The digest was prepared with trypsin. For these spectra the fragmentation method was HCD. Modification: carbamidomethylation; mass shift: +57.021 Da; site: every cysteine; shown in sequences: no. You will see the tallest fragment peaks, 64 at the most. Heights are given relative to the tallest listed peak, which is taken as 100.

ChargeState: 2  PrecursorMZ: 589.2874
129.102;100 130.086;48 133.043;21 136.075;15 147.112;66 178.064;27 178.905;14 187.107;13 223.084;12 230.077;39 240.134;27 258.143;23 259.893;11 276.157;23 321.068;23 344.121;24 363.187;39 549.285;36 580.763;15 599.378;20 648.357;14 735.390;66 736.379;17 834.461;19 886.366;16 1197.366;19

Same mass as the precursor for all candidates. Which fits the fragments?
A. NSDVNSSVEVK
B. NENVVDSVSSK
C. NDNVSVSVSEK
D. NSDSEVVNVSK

Best fit: C
Matching b and y ions: 2 for A, 1 for B, 9 for C and 1 for D.

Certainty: 99%
Peak assignments: 147.112: y1, 276.157: y2, 363.187: y3, 549.285: y5, 648.357: y6, 735.390: y7, 834.461: y8, 230.077: b2, 344.121: b3, 129.102: y1-18, 130.086: y1-17, 258.143: y2-18, 187.107: VS internal